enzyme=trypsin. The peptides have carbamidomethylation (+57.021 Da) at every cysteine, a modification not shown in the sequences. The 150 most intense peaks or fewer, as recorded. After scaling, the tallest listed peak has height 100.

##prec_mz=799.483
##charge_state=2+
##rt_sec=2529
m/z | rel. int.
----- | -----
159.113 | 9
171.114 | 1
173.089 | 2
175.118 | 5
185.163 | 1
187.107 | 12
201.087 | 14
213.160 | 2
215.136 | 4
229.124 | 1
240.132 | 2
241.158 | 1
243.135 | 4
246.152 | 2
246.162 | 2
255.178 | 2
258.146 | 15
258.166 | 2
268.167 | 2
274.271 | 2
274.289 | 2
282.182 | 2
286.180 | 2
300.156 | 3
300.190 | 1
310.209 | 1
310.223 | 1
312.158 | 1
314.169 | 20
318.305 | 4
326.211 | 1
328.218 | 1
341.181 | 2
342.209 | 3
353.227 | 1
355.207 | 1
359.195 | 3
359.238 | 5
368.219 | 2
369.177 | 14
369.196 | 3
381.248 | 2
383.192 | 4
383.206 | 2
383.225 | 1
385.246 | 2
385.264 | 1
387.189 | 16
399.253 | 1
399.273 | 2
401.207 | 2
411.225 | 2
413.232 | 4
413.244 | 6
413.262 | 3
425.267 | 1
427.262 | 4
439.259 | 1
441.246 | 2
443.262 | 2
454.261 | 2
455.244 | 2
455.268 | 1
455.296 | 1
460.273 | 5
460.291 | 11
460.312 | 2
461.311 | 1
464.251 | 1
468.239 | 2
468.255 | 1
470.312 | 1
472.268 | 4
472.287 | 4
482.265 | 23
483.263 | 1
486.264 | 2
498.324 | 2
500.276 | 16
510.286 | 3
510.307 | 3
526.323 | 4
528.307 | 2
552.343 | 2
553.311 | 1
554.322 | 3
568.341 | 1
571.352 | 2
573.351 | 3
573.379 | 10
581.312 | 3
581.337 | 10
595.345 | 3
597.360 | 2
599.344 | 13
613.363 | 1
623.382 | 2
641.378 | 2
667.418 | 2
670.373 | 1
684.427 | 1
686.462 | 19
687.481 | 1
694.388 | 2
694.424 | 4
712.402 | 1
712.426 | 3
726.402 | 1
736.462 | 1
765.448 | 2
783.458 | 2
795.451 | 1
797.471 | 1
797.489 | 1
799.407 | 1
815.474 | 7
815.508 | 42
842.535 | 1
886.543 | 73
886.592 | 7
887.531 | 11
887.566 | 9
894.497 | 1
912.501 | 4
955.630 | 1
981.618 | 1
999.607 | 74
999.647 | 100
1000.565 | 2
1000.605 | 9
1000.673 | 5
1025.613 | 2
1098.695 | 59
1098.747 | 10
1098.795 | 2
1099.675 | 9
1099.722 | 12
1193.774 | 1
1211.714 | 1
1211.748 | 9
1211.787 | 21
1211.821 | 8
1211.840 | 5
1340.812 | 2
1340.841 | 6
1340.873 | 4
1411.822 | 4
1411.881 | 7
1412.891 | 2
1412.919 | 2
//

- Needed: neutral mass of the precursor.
  It is 1596.951 Da, since (m/z − 1.00728) × 2 gives that value.

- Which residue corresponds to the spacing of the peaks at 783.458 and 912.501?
  They sit 129.043 apart, and that matches glutamate (E) (residue mass 129.043).

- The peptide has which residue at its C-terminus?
  Arginine, written R.

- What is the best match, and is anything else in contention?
  SVAELVIAEIITLAR (very high)

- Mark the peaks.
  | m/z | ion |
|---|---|
| 175.118 | y1 |
| 246.152 | y2 |
| 359.238 | y3 |
| 460.291 | y4 |
| 573.379 | y5 |
| 686.462 | y6 |
| 815.508 | y7 |
| 886.543 | y8 |
| 999.607 | y9 |
| 1098.695 | y10 |
| 1211.787 | y11 |
| 1340.812 | y12 |
| 1411.881 | y13 |
| 187.107 | b2 |
| 258.146 | b3 |
| 387.189 | b4 |
| 500.276 | b5 |
| 599.344 | b6 |
| 712.426 | b7 |
| 783.458 | b8 |
| 912.501 | b9 |
| 342.209 | y3-NH3 |
| 443.262 | y4-NH3 |
| 797.489 | y7-H2O |
| 399.253 | y7-H2O++ |
| 981.618 | y9-H2O |
| 1193.774 | y11-H2O |
| 240.132 | b3-H2O |
| 369.177 | b4-H2O |
| 482.265 | b5-H2O |
| 581.337 | b6-H2O |
| 694.424 | b7-H2O |
| 765.448 | b8-H2O |
| 894.497 | b9-H2O |
| 159.113 | a2 |
| 359.195 | a4 |
| 684.427 | a7 |
| 171.114 | int VA |
| 201.087 | int AE |
| 213.160 | int LV |
| 243.135 | int EL |
| 300.156 | int VAE |
| 314.169 | int AEL |
| 413.244 | int VAEL |
| 1000.605 | y9 iso1 |
| 1412.891 | y13 iso1 |